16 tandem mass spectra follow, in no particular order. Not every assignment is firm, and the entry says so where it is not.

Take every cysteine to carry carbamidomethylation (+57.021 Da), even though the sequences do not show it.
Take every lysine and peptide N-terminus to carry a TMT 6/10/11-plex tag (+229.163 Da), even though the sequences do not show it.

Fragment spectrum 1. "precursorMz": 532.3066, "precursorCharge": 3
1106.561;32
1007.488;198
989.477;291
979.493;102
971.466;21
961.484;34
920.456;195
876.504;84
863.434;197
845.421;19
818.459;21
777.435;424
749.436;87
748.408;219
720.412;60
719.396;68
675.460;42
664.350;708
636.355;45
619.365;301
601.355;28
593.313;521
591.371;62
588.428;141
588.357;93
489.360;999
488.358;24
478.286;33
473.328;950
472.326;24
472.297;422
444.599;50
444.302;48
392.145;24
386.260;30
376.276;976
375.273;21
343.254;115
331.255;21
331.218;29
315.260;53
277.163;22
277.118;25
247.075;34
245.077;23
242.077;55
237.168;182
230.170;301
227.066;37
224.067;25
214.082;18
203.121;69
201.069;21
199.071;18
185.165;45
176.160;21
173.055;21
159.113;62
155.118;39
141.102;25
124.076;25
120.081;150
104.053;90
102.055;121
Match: LEFEDGSVLK - firm
Backbone bonds with an ion: 9 of 9 | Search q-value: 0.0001 | Stretches of unproven order: none
Ion assignments: imm. E at 102.055 | imm. F at 120.081 | int(DG) at 173.055 | int(ED-H2O) at 227.066 | tag ion at 230.170 | int(ED) at 245.077 | int(EF) at 277.118 | a1 at 315.260 | b1 at 343.254 | y1 at 376.276 | int(FED) at 392.145 | a2 at 444.302 | b2 at 472.297 | y2 at 489.360 | y3 at 588.428 | a3 at 591.371 | b3-H2O at 601.355 | b3 at 619.365 | y4 at 675.460 | a4 at 720.412 | b4 at 748.408 | b5-H2O at 845.421 | b5 at 863.434 | b6 at 920.456 | a7 at 979.493 | b7-H2O at 989.477 | b7 at 1007.488 | b8 at 1106.561

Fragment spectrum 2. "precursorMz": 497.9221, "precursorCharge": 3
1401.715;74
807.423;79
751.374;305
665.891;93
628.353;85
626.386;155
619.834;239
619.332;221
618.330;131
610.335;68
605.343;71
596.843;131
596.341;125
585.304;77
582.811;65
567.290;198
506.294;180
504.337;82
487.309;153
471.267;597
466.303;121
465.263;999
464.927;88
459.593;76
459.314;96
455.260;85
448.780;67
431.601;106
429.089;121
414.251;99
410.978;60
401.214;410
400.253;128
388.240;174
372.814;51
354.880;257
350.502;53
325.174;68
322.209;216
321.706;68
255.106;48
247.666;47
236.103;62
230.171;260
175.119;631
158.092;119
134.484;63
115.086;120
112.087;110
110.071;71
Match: SAVRPSPS(ph)PER - good; SAVRPS(ph)PSPER - speculative
Backbone bonds with an ion: 6 of 10 | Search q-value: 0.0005 | Stretches of unproven order: S1-A2, P5-S6, P7-S8, P9-E10
Ion assignments for the first candidate: imm. R-NH3 at 112.087 | y1-NH3 at 158.092 | y1 at 175.119 | tag ion at 230.171 | b4 2+ at 322.209 | b2 at 388.240 | y3 at 401.214 | b6 2+ at 414.251 | a3 at 459.314 | parent-H3PO4 3+ at 465.263 | b3 at 487.309 | y5-H3PO4 at 567.290 | b10-H3PO4 2+ at 610.335 | b4-NH3 at 626.386 | y7-H3PO4 at 751.374

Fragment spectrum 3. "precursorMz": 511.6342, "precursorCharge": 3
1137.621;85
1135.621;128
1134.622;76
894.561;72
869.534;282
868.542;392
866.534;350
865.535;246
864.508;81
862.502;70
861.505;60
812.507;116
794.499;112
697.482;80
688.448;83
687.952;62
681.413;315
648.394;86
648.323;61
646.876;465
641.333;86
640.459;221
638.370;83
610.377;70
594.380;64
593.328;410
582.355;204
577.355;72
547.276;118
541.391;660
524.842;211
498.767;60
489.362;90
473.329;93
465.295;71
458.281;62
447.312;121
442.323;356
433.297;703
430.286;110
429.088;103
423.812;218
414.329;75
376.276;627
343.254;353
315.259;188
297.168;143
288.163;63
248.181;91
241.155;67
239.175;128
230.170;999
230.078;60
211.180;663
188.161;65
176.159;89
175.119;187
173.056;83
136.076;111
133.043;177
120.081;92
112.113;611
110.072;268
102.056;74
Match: LVVVGDGACGK - firm
Backbone bonds with an ion: 10 of 10 | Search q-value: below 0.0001 | Stretches of unproven order: none
Ion assignments: imm. C(cam) at 133.043 | int(GDG) at 230.078 | tag ion at 230.170 | y3 2+ at 297.168 | a1 at 315.259 | b1 at 343.254 | y1 at 376.276 | a2 at 414.329 | y2 at 433.297 | b2 at 442.323 | b3 at 541.391 | y3 at 593.328 | b4 at 640.459 | b5 at 697.482 | b6-H2O at 794.499 | b6 at 812.507 | b7 at 869.534

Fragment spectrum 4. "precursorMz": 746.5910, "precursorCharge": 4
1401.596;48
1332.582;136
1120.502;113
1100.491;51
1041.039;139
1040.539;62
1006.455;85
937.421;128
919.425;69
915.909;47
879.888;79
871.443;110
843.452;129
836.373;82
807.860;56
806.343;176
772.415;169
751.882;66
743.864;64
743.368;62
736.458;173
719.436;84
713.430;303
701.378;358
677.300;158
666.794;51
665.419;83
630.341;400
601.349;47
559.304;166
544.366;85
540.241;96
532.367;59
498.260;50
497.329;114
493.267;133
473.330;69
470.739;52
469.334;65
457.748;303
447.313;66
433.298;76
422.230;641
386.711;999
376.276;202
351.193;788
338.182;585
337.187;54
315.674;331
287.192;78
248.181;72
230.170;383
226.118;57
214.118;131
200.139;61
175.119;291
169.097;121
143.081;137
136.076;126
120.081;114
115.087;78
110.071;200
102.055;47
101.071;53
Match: GGGSAAAAAAAAASGGGVS(ph)PDNSIEHSDYR - firm
Backbone bonds with an ion: 15 of 29 | Stretches of unproven order: G2-A5, A10-S19, P20-D21, S27-D28
Ion assignments: imm. E at 102.055 | imm. H at 110.071 | imm. Y at 136.076 | y1 at 175.119 | int(AAA) at 214.118 | tag ion at 230.170 | b1 at 287.192 | y2 at 338.182 | y4 at 540.241 | b5 at 559.304 | b6 at 630.341 | y11 2+ at 666.794 | y5 at 677.300 | b7 at 701.378 | b8 at 772.415 | y6 at 806.343 | y15-H3PO4 2+ at 807.860 | y16-H3PO4 2+ at 836.373 | b9 at 843.452 | y17-H3PO4 2+ at 879.888 | y7 at 919.425 | y8 at 1006.455 | y9 at 1120.502 | y11 at 1332.582 | y12-H3PO4 at 1401.596

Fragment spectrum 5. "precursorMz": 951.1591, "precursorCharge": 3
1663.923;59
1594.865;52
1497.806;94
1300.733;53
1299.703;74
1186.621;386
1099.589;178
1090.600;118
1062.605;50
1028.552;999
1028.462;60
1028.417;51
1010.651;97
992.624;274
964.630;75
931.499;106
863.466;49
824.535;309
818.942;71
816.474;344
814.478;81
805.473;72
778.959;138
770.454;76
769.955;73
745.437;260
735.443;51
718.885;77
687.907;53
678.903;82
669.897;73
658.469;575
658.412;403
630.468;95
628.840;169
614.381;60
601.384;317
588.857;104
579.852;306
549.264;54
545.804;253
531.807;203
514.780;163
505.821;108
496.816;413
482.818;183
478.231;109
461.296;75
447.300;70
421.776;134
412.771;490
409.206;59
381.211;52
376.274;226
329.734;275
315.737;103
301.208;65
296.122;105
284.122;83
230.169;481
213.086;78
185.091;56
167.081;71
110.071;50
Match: AKPS(ph)PAPS(ph)PTISAPDASGPQK - firm
Backbone bonds with an ion: 14 of 20 | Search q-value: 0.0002 | Stretches of unproven order: P3-A6, P7-S8, P9-T10, P19-Q20
Ion assignments: int(PD-CO) at 185.091 | int(PD) at 213.086 | tag ion at 230.169 | int(APD) at 284.122 | b1 at 301.208 | b2 2+ at 329.734 | y1 at 376.274 | b4-H3PO4 2+ at 412.771 | b5-H3PO4 2+ at 461.296 | b6-H3PO4 2+ at 496.816 | y8 2+ at 514.780 | b6 2+ at 545.804 | y3 at 601.384 | b8-H3PO4 2+ at 628.840 | a2 at 630.468 | y4 at 658.412 | b2 at 658.469 | y5 at 745.437 | y6 at 816.474 | b4-H3PO4 at 824.535 | b13-H3PO4 2+ at 863.466 | y7 at 931.499 | b6-H3PO4 at 992.624 | y8 at 1028.552 | a6 at 1062.605 | b6 at 1090.600 | y9 at 1099.589 | y10 at 1186.621 | y11 at 1299.703 | y13 at 1497.806

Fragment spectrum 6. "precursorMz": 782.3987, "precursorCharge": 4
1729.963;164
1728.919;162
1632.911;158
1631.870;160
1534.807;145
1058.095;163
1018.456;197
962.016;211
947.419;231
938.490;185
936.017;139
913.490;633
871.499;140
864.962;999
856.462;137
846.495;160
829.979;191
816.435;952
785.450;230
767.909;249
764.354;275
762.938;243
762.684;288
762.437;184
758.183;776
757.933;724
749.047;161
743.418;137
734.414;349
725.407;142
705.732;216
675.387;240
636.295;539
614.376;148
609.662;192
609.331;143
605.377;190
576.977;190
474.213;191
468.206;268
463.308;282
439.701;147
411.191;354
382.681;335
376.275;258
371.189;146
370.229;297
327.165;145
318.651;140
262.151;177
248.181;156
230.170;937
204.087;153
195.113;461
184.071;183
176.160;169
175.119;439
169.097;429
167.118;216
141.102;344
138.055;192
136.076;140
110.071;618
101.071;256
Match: S(ph)APAQGGSAPAPPPPPTHTVQHEGFLLR - good
Backbone bonds with an ion: 11 of 27 | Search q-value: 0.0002 | Stretches of unproven order: S1-A2, P3-A4, G6-A11, P16-H22, G24-L27
Ion assignments: imm. Q at 101.071 | imm. H at 110.071 | int(AP-CO) at 141.102 | int(PP-CO) at 167.118 | int(AP) at 169.097 | y1 at 175.119 | int(PP) at 195.113 | tag ion at 230.170 | int(SAPA) at 327.165 | b2-H3PO4 at 370.229 | b2 at 468.206 | y15 3+ at 576.977 | y5 at 605.377 | y16 3+ at 609.331 | y16 3+ 13C at 609.662 | b4 at 636.295 | y6 at 734.414 | b5 at 764.354 | y13 2+ at 767.909 | y14 2+ at 816.435 | y15 2+ at 864.962 | y16 2+ at 913.490 | b9-H3PO4 at 938.490 | b8-H2O at 947.419 | y17 2+ at 962.016 | b9-H2O at 1018.456 | y13 at 1534.807 | y14 at 1631.870 | y15 at 1728.919

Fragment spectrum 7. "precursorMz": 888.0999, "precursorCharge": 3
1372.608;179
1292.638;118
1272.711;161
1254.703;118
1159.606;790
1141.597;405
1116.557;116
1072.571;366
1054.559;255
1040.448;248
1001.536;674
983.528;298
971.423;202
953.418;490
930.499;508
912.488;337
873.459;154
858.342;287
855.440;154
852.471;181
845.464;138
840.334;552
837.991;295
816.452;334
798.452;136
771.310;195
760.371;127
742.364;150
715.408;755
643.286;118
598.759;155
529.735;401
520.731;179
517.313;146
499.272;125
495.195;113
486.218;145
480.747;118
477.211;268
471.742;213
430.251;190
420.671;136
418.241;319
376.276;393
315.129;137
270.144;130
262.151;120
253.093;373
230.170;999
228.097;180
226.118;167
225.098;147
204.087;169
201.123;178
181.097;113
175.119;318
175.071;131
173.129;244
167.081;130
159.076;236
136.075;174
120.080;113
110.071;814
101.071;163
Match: AES(ph)SSSISSSASLSAANTPTVGVSR - good; AESS(ph)SSISSSASLSAANTPTVGVSR - speculative
Backbone bonds with an ion: 14 of 24 | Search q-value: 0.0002 | Stretches of unproven order: A1-E2, S3-S5, S8-L13, P19-T20, G22-V23
Ion assignments for the first candidate: int(SA) at 159.076 | int(SI-CO) at 173.129 | int(SS) at 175.071 | y1 at 175.119 | int(SI) at 201.123 | tag ion at 230.170 | y2 at 262.151 | y4 at 418.241 | b2 at 430.251 | b3-H3PO4 at 499.272 | y5 at 517.313 | y7 at 715.408 | b6-H3PO4 at 760.371 | b5 at 771.310 | y8-H2O at 798.452 | y8 at 816.452 | b6-H2O at 840.334 | parent-H3PO4 3+ at 855.440 | b6 at 858.342 | b7-H3PO4 at 873.459 | y9-H2O at 912.488 | y9 at 930.499 | b7-H2O at 953.418 | b7 at 971.423 | y10-H2O at 983.528 | y10 at 1001.536 | b8-H2O at 1040.448 | y11-H2O at 1054.559 | y11 at 1072.571 | y12-H2O at 1141.597 | y12 at 1159.606

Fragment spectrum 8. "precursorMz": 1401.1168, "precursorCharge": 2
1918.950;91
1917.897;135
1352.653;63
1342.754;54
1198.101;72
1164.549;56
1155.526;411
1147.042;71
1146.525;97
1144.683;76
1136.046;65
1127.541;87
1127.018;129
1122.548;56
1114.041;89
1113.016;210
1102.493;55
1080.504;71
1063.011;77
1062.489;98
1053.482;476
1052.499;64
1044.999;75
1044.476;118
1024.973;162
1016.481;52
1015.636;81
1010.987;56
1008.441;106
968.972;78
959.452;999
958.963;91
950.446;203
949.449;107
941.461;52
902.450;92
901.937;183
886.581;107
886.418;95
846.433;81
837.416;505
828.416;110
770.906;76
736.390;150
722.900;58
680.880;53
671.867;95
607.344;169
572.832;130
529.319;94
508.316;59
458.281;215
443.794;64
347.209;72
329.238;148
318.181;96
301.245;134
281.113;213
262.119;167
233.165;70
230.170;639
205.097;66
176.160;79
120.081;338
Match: VEAKEES(ph)EESDEDMGFGLFD - firm
Backbone bonds with an ion: 10 of 19 | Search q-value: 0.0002 | Stretches of unproven order: S7-D11, E12-D13, M14-G15, F16-L18, F19-D20
Ion assignments: imm. F at 120.081 | int(GF) at 205.097 | tag ion at 230.170 | int(GFG) at 262.119 | y2 at 281.113 | a1 at 301.245 | int(FGL) at 318.181 | b1 at 329.238 | b2 at 458.281 | b3 at 529.319 | b11-H3PO4 2+ at 837.416 | b11 2+ at 886.418 | b4 at 886.581 | b12-H3PO4 2+ at 901.937 | b13-H3PO4 2+ at 959.452 | b13 2+ at 1008.441 | b5 at 1015.636 | b14-H3PO4 2+ at 1024.973 | b15-H3PO4 2+ at 1053.482 | b15 2+ at 1102.493 | b16-H3PO4 2+ at 1127.018 | b6 at 1144.683 | b17-H3PO4 2+ at 1155.526 | b13-H3PO4 at 1917.897

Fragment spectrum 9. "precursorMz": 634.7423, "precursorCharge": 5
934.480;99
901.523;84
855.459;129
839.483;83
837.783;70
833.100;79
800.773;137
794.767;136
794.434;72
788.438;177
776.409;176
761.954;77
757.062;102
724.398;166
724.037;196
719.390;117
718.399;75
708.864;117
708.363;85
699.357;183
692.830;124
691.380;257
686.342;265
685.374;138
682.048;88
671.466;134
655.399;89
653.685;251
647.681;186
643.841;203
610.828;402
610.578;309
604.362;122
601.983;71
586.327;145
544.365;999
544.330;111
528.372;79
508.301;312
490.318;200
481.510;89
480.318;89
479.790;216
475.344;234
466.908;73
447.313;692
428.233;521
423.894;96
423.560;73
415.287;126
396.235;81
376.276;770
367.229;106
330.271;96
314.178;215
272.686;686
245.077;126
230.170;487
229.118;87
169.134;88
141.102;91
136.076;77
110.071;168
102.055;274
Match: KGNAEGSS(ph)DEEGKLVIDEPAK - tentative; KGNAEGS(ph)SDEEGKLVIDEPAK - tentative
Ion assignments for the first candidate: imm. E at 102.055 | int(ID) at 229.118 | tag ion at 230.170 | int(DE) at 245.077 | y3 2+ at 272.686 | y1 at 376.276 | int(GK) at 415.287 | y2 at 447.313 | b5 2+ at 479.790 | b6 2+ at 508.301 | int(GKL) at 528.372 | int(EGK) at 544.330 | y3 at 544.365 | b8-H3PO4 2+ at 586.327 | b9-H3PO4 2+ at 643.841 | y4-H2O at 655.399 | b13 3+ at 686.342 | b9 2+ at 692.830 | b10-H3PO4 2+ at 708.363 | b10-H3PO4 2+ 13C at 708.864 | b14 3+ at 724.037 | b15 3+ at 757.062 | y5 at 788.438 | b17 3+ at 833.100 | y6 at 901.523

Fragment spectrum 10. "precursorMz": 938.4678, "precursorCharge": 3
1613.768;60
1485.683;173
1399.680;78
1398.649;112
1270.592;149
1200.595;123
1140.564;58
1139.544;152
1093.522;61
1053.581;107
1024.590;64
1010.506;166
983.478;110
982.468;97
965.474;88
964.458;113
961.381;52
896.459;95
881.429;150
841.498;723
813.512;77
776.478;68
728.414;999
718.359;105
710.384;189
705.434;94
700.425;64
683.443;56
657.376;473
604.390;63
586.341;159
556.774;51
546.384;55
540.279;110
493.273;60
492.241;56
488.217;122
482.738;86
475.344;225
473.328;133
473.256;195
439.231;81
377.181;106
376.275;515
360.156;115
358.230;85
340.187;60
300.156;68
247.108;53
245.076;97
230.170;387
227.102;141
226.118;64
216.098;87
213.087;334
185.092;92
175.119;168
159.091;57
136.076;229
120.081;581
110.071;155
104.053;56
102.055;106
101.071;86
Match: QDLAAIPDFQSGAMENWGLTTYR - firm
Backbone bonds with an ion: 17 of 22 | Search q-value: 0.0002 | Stretches of unproven order: P7-D8, F9-Q10, G12-A13, G18-L19, T21-Y22
Ion assignments: imm. Q at 101.071 | imm. E at 102.055 | imm. M at 104.053 | imm. F at 120.081 | imm. Y at 136.076 | imm. W at 159.091 | y1 at 175.119 | int(PD-CO) at 185.092 | int(PD) at 213.087 | int(QS) at 216.098 | tag ion at 230.170 | int(DLA) at 300.156 | b1 at 358.230 | int(PDF) at 360.156 | y3 at 439.231 | b2 at 473.256 | int(PDFQ) at 488.217 | y4 at 540.279 | b3 at 586.341 | b4 at 657.376 | a5 at 700.425 | y6 at 710.384 | b5 at 728.414 | b6 at 841.498 | y7 at 896.459 | y8 at 1010.506 | b8 at 1053.581 | y9 at 1139.544 | y10 at 1270.592 | y12 at 1398.649 | y13 at 1485.683

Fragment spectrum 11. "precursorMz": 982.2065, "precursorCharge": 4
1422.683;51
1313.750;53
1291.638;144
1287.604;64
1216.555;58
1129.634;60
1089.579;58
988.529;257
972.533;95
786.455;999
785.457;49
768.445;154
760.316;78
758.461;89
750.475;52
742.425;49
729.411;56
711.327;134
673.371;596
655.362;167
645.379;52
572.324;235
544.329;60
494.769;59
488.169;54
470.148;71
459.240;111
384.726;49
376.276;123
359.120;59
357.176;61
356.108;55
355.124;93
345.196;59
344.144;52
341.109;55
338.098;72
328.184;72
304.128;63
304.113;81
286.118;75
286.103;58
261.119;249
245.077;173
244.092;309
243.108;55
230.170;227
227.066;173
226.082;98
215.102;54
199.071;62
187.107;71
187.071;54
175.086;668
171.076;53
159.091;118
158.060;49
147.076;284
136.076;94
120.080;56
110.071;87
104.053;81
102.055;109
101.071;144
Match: DNLTLW(ox)TSDMQGDGEEQNKEALQDVEDENQ - good
Backbone bonds with an ion: 11 of 29 | Stretches of unproven order: S8-D9, Q11-E28
Ion assignments: imm. Q at 101.071 | imm. E at 102.055 | imm. M at 104.053 | y1 at 147.076 | imm. W at 159.091 | int(GE) at 187.071 | int(DV-CO) at 187.107 | int(DV) at 215.102 | int(ED-H2O) at 227.066 | tag ion at 230.170 | y2-H2O at 243.108 | y2-NH3 at 244.092 | int(ED) at 245.077 | y2 at 261.119 | int(TSD-H2O) at 286.103 | int(W(ox)T-H2O) at 286.118 | int(TSD) at 304.113 | int(W(ox)T) at 304.128 | int(DEN-H2O) at 341.109 | int(DVE) at 344.144 | b1 at 345.196 | int(LQD) at 357.176 | int(DEN) at 359.120 | b2 at 459.240 | a3 at 544.329 | b3 at 572.324 | a4 at 645.379 | b4-H2O at 655.362 | b4 at 673.371 | int(EQNK) at 729.411 | a5 at 758.461 | b5-H2O at 768.445 | b5 at 786.455 | b6 at 988.529 | b7 at 1089.579 | b9 at 1291.638 | b10 at 1422.683

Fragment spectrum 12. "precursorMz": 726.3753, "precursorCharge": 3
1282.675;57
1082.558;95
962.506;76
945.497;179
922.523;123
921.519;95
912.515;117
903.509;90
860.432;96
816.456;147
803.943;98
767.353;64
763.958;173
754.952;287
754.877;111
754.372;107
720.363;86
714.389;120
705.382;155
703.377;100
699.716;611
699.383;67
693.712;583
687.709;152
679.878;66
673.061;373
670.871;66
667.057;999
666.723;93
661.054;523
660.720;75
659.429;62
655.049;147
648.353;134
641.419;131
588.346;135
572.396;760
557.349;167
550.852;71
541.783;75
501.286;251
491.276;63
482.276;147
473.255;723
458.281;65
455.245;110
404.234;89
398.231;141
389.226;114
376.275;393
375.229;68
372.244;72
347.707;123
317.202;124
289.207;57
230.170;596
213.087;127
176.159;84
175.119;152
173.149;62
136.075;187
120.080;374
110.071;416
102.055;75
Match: SSS(ph)PVT(ph)ELTARSPVK - fair; SSS(ph)PVTELTARS(ph)PVK - speculative
Ion assignments for the first candidate: imm. E at 102.055 | tag ion at 230.170 | a1 at 289.207 | b1 at 317.202 | y1 at 376.275 | b2 at 404.234 | b3-H3PO4 at 473.255 | y8 2+ at 550.852 | y3 at 572.396 | y4-H2O at 641.419 | y4 at 659.429 | parent-H3PO4 3+ at 693.712 | parent-H2O 3+ at 720.363 | b12-H3PO4 2+ at 754.372 | b12-H3PO4 2+ 13C at 754.877 | y12-H3PO4 2+ at 754.952 | b5 at 767.353 | y12 2+ at 803.943

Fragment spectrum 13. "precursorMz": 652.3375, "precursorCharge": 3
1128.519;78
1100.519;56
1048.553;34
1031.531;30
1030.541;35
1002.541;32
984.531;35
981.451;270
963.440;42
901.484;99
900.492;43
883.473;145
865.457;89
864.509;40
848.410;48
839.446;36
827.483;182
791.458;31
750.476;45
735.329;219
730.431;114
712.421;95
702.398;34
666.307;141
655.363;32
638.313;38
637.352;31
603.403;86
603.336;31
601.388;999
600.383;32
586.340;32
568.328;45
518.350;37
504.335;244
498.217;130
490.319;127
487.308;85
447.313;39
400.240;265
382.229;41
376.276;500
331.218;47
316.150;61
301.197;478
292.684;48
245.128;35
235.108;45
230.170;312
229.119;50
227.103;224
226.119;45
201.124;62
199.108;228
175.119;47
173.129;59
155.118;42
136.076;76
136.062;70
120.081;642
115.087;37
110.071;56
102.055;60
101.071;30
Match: TS(ph)PASLDFPEPQK - firm
Backbone bonds with an ion: 9 of 12 | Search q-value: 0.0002 | Stretches of unproven order: P3-A4, S5-D7
Ion assignments: imm. Q at 101.071 | imm. E at 102.055 | imm. F at 120.081 | int(SL-CO) at 173.129 | int(PE-CO) at 199.108 | int(SL) at 201.124 | int(PQ) at 226.119 | int(PE) at 227.103 | int(LD) at 229.119 | tag ion at 230.170 | int(FP) at 245.128 | y3-NH3 2+ at 292.684 | y3 2+ at 301.197 | int(SLD) at 316.150 | b1 at 331.218 | y1 at 376.276 | b2-H3PO4 at 400.240 | y2-NH3 at 487.308 | b2 at 498.217 | y2 at 504.335 | b4-H3PO4 at 568.328 | y3 at 601.388 | a4 at 638.313 | b5-H3PO4 at 655.363 | b4 at 666.307 | y4-H2O at 712.421 | y4 at 730.431 | b5-H2O at 735.329 | y5 at 827.483 | b6-H2O at 848.410 | b7-H3PO4 at 883.473 | b7-H2O at 963.440 | b7 at 981.451 | b8-H3PO4 at 1030.541 | a8 at 1100.519 | b8 at 1128.519

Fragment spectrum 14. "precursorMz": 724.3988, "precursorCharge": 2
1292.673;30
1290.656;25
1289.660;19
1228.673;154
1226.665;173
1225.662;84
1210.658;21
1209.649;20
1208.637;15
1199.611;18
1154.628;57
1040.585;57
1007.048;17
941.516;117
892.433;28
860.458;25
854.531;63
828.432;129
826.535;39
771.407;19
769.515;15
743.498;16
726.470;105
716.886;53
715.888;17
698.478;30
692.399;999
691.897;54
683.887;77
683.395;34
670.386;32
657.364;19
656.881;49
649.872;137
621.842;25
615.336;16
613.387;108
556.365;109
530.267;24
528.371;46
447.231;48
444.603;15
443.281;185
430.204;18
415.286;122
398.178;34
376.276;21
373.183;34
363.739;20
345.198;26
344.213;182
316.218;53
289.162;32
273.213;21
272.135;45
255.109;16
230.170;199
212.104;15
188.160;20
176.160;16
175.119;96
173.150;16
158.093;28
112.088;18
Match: NVIGLQM(ox)GTNR - firm
Backbone bonds with an ion: 9 of 10 | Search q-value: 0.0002 | Stretches of unproven order: G8-T9
Ion assignments: imm. R-NH3 at 112.088 | y1-NH3 at 158.093 | y1 at 175.119 | tag ion at 230.170 | y2-NH3 at 272.135 | y2 at 289.162 | a1 at 316.218 | b1 at 344.213 | y3-NH3 at 373.183 | a2 at 415.286 | y4-NH3 at 430.204 | b2 at 443.281 | y4 at 447.231 | a3 at 528.371 | y5-CH4SO at 530.267 | b3 at 556.365 | b4 at 613.387 | parent-CH4SO 2+ at 692.399 | a5 at 698.478 | parent-NH3 2+ at 715.888 | b5 at 726.470 | y7-CH4SO at 771.407 | a6 at 826.535 | y8-CH4SO at 828.432 | b6 at 854.531 | y8 at 892.433 | y9-CH4SO at 941.516 | b8-H2O at 1040.585

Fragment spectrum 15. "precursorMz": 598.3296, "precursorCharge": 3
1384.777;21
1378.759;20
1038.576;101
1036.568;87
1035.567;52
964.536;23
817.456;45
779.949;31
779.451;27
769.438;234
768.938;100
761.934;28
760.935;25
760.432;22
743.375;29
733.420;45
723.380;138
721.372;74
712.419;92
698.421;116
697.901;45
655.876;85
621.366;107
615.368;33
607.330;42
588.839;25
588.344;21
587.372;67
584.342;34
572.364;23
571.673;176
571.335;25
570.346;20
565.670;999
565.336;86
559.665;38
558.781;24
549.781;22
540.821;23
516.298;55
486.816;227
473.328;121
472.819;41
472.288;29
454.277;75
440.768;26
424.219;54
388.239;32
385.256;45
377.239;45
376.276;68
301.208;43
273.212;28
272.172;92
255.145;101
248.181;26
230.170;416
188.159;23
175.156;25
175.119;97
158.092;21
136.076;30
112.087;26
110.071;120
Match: ASQVKPGDS(ph)LPR - firm
Backbone bonds with an ion: 9 of 11 | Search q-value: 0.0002 | Stretches of unproven order: P6-D8
Ion assignments: imm. R-NH3 at 112.087 | y1-NH3 at 158.092 | y1 at 175.119 | tag ion at 230.170 | y2-NH3 at 255.145 | y2 at 272.172 | a1 at 273.212 | b1 at 301.208 | y3 at 385.256 | b2 at 388.239 | y4-H3PO4 at 454.277 | b5 2+ at 486.816 | b3 at 516.298 | y8-H3PO4 2+ at 540.821 | parent-H3PO4 3+ at 565.670 | a4 at 587.372 | b4 at 615.368 | b8 2+ at 621.366 | b9-H3PO4 2+ at 655.876 | y11-H3PO4 2+ at 697.901 | b10-H3PO4 2+ at 712.419 | y7-H3PO4 at 723.380

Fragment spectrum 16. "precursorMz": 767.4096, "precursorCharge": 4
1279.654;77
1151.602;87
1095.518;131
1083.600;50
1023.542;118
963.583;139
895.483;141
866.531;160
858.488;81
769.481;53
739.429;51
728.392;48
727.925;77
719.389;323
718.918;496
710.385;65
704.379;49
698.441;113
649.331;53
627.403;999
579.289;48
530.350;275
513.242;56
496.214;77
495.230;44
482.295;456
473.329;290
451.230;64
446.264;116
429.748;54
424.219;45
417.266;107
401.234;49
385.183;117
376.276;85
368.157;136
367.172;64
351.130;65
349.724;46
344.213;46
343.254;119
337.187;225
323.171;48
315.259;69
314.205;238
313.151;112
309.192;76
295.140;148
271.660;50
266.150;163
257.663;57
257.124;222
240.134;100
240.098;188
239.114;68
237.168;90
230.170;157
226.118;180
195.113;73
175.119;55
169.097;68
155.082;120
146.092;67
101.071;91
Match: GGTPPQQQQQQQQQPGASPPAAPGPK - firm
Backbone bonds with an ion: 13 of 25 | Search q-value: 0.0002 | Stretches of unproven order: G1-G2, T3-Q7, Q11-S18
Ion assignments: imm. Q at 101.071 | int(PG) at 155.082 | int(PA) at 169.097 | int(PP) at 195.113 | int(PQ) at 226.118 | tag ion at 230.170 | y2 2+ at 237.168 | int(PAA) at 240.134 | int(QQ) at 257.124 | int(PPA) at 266.150 | int(PGAS) at 313.151 | y4 2+ at 314.205 | int(PPQ) at 323.171 | int(PPAA) at 337.187 | b2 at 344.213 | y5 2+ at 349.724 | y1 at 376.276 | int(QQQ) at 385.183 | a3 at 417.266 | int(TPPQ) at 424.219 | int(PPQQ) at 451.230 | y2 at 473.329 | y8 2+ at 482.295 | int(QQQQ) at 513.242 | y3 at 530.350 | int(PPQQQ) at 579.289 | y4 at 627.403 | y5 at 698.441 | y6 at 769.481 | y7 at 866.531 | b7 at 895.483 | y8 at 963.583 | b8 at 1023.542 | b9 at 1151.602 | b10 at 1279.654

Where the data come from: The origin of the sample is Rattus norvegicus. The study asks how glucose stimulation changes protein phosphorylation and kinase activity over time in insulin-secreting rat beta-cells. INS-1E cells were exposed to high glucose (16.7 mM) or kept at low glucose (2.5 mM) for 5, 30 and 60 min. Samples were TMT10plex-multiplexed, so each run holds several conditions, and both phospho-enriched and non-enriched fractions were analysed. The digest was prepared with trypsin. Instrument of acquisition: LTQ Orbitrap Elite.